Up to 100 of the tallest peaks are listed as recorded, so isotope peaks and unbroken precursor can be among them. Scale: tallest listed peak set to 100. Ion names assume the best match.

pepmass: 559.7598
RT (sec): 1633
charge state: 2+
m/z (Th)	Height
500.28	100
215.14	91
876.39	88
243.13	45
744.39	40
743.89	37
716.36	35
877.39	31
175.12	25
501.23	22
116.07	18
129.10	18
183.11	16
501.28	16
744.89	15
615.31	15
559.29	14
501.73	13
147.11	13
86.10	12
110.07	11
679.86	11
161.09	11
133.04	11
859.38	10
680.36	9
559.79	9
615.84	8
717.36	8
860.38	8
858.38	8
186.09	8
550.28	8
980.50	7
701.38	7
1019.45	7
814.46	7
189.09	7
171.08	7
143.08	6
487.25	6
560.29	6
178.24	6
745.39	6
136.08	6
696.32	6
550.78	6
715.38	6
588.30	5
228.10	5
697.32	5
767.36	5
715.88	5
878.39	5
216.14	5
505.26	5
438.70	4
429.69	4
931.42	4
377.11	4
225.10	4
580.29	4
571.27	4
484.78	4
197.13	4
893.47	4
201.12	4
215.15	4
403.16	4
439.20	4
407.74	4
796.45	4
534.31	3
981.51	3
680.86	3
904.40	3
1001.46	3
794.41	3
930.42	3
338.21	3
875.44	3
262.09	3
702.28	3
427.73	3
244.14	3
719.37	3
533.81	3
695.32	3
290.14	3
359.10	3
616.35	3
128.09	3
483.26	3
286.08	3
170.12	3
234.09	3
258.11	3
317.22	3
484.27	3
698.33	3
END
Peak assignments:
m/z 175.12: y1 +R
m/z 290.14: y2 +D
m/z 500.28: y4 +PI
m/z 615.31: y5 +D
m/z 716.36: y6 +T
m/z 876.39: y7 +C(cam)
m/z 438.70: y7^2+
m/z 1019.45: y8 +E(me)
m/z 243.13: b2 +VE(me)
m/z 403.16: b3 +C(cam)
m/z 483.26: y4-17
m/z 858.38: y7-18
m/z 429.69: y7-18^2+
m/z 215.14: a2
m/z 234.09: internal-C(cam)T-28
m/z 262.09: internal-C(cam)T
m/z 359.10: internal-C(cam)TD-18
m/z 377.11: internal-C(cam)TD
m/z 86.10: immonium L/I
m/z 133.04: immonium C(cam)
m/z 216.14: a2 iso1
m/z 244.14: b2 iso1
m/z 439.20: y7^2+ iso1
m/z 501.28: y4 iso1
m/z 717.36: y6 iso1
m/z 877.39: y7 iso1
m/z 878.39: y7 iso2
Top candidate: VE(me)C(cam)TDPIDR (prob. 90%)
Modified residues: methylation on E2 and carbamidomethylation on C3; Elemental formula: C45H75N13O18S; Precursor error: -2.1 ppm; Backbone bonds with an ion: 7 of 8; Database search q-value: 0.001; Residues whose order the peaks leave open: P6-I7

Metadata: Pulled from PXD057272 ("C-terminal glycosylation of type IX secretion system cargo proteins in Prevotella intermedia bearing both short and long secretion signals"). The sample under study is from Prevotella intermedia ATCC 25611 = DSM 20706. Sample details: strain: ATCC 25611; medium: brain-heart infusion and tryptic soy broth with hemin, vitamin K and cysteine; time: 24 h growth. Digestion enzyme: trypsin. The instrument in this experiment was Orbitrap Fusion Lumos; ions were fragmented by HCD.